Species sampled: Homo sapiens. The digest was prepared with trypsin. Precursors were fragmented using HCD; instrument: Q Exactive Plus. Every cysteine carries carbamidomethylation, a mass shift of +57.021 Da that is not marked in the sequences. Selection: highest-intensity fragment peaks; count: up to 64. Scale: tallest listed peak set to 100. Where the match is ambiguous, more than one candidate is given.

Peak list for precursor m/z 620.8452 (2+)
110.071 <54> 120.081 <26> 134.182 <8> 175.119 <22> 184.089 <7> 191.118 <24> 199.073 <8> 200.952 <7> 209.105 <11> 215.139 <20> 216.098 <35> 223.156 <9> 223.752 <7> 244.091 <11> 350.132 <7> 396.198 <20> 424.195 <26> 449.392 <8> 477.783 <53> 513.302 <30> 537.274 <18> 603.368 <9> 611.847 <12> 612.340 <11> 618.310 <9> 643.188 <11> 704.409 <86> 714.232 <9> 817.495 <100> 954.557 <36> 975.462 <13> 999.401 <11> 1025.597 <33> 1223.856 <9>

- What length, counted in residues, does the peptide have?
  11 residues long.

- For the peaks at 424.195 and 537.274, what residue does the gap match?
  Gap: 113.079 | Match: leucine or isoleucine (L/I) | Residue mass: 113.084

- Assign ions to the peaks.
  H immonium at 110.071; y(1) at 175.119; b(2)-NH3 at 199.073; internal AH at 209.105; internal LT at 215.139; b(2) at 216.098; a(4) at 396.198; b(4) at 424.195; y(8)²⁺ at 477.783; y(9)²⁺ at 513.302; b(5) at 537.274; y(5) at 603.368; parent-H2O²⁺ at 611.847; parent-NH3²⁺ at 612.340; y(6) at 704.409; y(7) at 817.495; y(8) at 954.557; y(9) at 1025.597

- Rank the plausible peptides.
  SQAHLTLMALR - 0.99

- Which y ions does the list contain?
  y1, y5, y6, y7, y8 and y9.

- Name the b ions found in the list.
  b2, b4 and b5.